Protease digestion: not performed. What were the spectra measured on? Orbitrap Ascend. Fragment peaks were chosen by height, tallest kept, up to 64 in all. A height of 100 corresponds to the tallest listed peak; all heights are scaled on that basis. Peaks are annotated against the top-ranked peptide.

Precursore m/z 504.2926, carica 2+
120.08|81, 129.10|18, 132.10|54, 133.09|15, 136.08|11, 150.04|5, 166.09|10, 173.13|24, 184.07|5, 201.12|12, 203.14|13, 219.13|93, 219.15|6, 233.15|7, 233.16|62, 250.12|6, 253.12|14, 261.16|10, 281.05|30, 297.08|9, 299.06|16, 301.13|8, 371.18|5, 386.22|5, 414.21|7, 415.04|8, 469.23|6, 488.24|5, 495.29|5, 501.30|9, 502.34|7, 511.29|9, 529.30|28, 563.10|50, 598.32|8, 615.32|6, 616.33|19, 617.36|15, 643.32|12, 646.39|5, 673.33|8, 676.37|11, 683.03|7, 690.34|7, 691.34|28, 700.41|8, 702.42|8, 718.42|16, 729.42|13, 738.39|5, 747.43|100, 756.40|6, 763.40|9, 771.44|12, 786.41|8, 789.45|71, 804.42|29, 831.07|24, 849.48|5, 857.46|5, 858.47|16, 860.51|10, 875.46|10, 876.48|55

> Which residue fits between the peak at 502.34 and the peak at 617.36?
Here the gap is 115.02, a match for aspartate (D) with its residue mass of 115.03.

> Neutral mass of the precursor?
From (m/z − 1.00728) × 2 we get 1006.571 Da.

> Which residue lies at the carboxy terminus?
Leucine or isoleucine, symbol L/I.

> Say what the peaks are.
y1	132.10
y2	219.13
y7	747.43
y8	860.51
b2	261.16
b4	502.34
b5	617.36
b6	718.42
b7	789.45
b8	876.48
y2-H2O	201.12
y5-H2O	488.24
y7-H2O	729.42
b6-H2O	700.41
b7-H2O	771.44
b7-H2O^2+	386.22
b8-H2O	858.47
a2	233.16
prec-H2O^2+	495.29
F immonium	120.08

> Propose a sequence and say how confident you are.
FLKIDTASL (confident)

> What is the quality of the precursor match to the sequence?
Calculation gives m/z 504.2922, hence an error of +0.7 ppm.

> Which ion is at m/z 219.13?
At m/z 219.13: y2, corresponding to the last 2 residues (SL), charge 1+.

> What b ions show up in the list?
b2, b4, b5, b6, b7 and b8.